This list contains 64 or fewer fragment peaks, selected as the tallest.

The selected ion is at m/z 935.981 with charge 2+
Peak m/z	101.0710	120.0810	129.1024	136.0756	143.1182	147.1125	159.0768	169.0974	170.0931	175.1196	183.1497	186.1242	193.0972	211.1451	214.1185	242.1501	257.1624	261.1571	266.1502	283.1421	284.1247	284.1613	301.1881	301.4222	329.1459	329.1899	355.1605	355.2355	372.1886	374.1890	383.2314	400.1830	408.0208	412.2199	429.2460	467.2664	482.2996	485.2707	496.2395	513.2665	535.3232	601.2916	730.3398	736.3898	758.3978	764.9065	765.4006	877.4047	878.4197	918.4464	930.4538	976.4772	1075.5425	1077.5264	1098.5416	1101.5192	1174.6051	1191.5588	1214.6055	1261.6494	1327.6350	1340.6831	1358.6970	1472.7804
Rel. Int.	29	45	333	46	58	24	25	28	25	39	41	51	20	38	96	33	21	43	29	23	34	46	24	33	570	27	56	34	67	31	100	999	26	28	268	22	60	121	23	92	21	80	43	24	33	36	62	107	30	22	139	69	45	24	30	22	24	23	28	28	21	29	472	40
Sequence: (cam)-VGDAIPSVVVFEGDPANK
Reliability: likely
Neutral mass: 1869.947 Da
Peaks accounted for:
147.1125: y1
261.1571: y2
429.2460: y4
601.2916: y6
730.3398: y7
877.4047: y8
976.4772: y9
1075.5425: y10
1174.6051: y11
1261.6494: y12
1358.6970: y13
736.3898: y14^2
214.1185: b2
329.1459: b3
400.1830: b4
513.2665: b5
412.2199: y4-NH3
1340.6831: y13-H2O
129.1024: a1
186.1242: a2
372.1886: a4
485.2707: a5
169.0974: int. PA
183.1497: int. IP-CO
211.1451: int. IP
266.1502: int. PSV-H2O
283.1421: int. PAN
284.1247: int. DPA
284.1613: int. PSV
383.2314: int. PSVV
482.2996: int. PSVVV
120.0810: Imm-F

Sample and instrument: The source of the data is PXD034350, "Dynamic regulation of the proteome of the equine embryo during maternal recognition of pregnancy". The sample was obtained from Equus caballus. The study examines how the proteome and transcriptome of the equine embryo change during maternal recognition of pregnancy. Embryos were collected by uterine flushing from mares on days 10 to 13 after ovulation, and proteins were compared mainly between small (≤5 mm) and large (≥7 mm) embryos. Experimental condition: material: embryo (conceptus). The protein sample was treated with trypsin for digestion. Note that the data were acquired on Q Exactive HF with HCD fragmentation.